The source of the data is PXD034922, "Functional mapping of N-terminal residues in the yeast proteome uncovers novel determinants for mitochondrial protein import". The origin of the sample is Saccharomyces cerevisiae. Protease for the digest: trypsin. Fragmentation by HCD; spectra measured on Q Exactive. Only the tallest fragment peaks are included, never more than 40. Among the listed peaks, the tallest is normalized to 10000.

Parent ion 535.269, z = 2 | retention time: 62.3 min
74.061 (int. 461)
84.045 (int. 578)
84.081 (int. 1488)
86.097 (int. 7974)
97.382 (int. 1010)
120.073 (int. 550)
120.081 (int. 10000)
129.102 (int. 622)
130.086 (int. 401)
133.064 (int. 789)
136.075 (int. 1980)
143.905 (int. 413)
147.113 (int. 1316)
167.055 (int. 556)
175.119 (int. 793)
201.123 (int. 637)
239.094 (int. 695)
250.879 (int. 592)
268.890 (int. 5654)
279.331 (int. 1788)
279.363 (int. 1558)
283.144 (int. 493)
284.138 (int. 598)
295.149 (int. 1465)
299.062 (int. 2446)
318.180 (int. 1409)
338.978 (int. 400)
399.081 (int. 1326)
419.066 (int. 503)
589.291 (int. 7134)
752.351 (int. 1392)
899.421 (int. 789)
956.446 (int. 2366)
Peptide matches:
* LGFYPWMR (very high, 99%)
Monoisotopic mass: 1068.5215 Da | Backbone bonds with an ion: 5 of 7 | Order not fixed by the main ion series: P5-M7
Interpreted peaks: y1 at 175.119; y4 at 589.291; y4(2+) at 295.149; y5 at 752.351; y6 at 899.421; y7 at 956.446; b3 at 318.180; int. PW at 284.138; L/I immonium at 86.097; F immonium at 120.081; Y immonium at 136.075